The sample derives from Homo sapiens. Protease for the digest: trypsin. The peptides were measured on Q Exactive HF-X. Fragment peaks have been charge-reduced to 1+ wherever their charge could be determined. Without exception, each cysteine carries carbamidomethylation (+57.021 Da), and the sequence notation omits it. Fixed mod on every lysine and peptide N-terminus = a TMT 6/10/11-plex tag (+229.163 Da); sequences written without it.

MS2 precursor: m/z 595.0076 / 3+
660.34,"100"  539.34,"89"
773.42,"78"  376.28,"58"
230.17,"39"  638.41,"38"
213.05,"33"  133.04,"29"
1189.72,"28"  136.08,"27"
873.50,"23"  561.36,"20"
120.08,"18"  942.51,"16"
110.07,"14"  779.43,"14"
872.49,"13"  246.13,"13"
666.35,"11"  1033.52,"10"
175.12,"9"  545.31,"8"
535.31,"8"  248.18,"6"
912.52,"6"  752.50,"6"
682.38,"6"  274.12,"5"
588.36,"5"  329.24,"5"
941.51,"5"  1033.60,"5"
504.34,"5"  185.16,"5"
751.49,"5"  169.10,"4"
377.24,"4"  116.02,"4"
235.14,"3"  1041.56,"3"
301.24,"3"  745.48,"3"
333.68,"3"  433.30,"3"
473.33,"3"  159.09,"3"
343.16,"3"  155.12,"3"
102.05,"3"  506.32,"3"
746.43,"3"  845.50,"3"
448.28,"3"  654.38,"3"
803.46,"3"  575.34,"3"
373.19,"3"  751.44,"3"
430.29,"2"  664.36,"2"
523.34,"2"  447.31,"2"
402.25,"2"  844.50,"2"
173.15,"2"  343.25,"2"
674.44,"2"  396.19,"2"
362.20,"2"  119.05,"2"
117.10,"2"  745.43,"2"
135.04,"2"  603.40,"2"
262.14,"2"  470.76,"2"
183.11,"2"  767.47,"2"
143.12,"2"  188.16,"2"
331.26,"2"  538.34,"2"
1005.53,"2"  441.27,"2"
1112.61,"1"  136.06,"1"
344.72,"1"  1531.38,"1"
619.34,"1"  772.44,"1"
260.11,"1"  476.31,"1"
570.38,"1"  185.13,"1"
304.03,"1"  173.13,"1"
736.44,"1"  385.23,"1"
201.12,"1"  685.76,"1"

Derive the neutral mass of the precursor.
1782.001 Da, where the mass equals 3 times (m/z − 1.00728).

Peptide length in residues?
Its length is 11 residues.

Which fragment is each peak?
ion	m/z
y1 +K	376.28
y2 +Y	539.34
y3 +V	638.41
y4 +L	751.49
b1 +V	329.24
b2 +T	430.29
b3 +D	545.31
b4 +D	660.34
b5 +L	773.42
b6 +V	872.49
a1	301.24
a5	745.43
a6	844.50
CL-CO internal	246.13
VC internal	260.11
CL internal	274.12
LVC internal	373.19
imm(C(cam))	133.04
imm(Y)	136.08
intact tag	230.17

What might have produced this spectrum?
VTDDLVCLVYK, near certain

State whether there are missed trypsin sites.
No site was missed.

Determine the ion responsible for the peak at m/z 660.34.
m/z 660.34 is labelled b4, which refers to the first 4 residues (VTDD), charge 1+.

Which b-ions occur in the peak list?
b1, b2, b3, b4, b5 and b6.

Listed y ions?
y1, y2, y3 and y4.